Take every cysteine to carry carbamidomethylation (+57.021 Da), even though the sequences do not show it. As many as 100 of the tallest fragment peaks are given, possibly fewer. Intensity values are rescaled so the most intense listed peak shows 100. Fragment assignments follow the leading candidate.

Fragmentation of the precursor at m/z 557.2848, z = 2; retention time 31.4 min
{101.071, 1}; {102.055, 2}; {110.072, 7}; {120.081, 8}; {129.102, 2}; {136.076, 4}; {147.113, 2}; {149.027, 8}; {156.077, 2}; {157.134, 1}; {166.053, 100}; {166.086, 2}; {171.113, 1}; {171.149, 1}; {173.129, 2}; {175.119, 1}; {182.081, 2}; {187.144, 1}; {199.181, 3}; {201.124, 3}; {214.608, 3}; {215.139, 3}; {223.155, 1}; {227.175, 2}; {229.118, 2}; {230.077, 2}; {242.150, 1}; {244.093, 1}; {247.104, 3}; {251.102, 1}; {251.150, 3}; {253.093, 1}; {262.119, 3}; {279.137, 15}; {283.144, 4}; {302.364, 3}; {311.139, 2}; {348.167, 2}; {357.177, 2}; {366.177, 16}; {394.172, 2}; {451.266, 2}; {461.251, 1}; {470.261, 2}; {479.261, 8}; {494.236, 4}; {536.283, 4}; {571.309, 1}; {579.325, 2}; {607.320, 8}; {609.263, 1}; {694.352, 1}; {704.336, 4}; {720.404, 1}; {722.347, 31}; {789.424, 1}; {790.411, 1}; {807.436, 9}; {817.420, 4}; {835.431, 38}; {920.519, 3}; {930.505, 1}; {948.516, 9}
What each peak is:
166.053 → y(1)+
279.137 → y(2)+
229.118 → b(2)+
366.177 → b(3)+
479.261 → b(4)+
536.283 → b(5)+
607.320 → b(6)+
722.347 → b(7)+
835.431 → b(8)+
948.516 → b(9)+
102.055 → y(1)-CH4SO+
215.139 → y(2)-CH4SO+
571.309 → y(6)-CH4SO+
348.167 → b(3)-H2O+
461.251 → b(4)-H2O+
704.336 → b(7)-H2O+
817.420 → b(8)-H2O+
930.505 → b(9)-H2O+
201.124 → a(2)+
451.266 → a(4)+
579.325 → a(6)+
694.352 → a(7)+
807.436 → a(8)+
920.519 → a(9)+
171.113 → internal-LG
199.181 → internal-LI-CO
223.155 → internal-HL-CO
227.175 → internal-LI
242.150 → internal-LGA
244.093 → internal-GAD
251.150 → internal-HL
253.093 → internal-DH
357.177 → internal-LGAD
110.072 → H immonium
First choice: LDHLGADLIM(+15.99)
Match probability: 0.99
Close rivals: n/a
Calculated mass: 1112.5536 Da | Explained intensity: 80% | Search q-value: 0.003 | Protein: Succinate dehydrogenase flavoprotein subunit (sdhA, A0AAN5KTJ4) | Taxon: Legionella pneumophila | Peptide ends: one end was not made by the enzyme | Order taken from the database: L1-D2

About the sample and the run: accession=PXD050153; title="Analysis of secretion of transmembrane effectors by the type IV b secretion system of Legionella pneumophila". In terms of species, the sample is from Legionella pneumophila. Sucrose gradient membrane fractionation into 12 fractions, optional 8 M urea extraction, SDS-PAGE, in-gel trypsin/chymotrypsin digestion; Easy-nLC 1200 reversed phase 57 or 87 min gradient, Q Exactive HF data-dependent HCD. The peptides come from proteins digested with trypsin. Frag. method: HCD.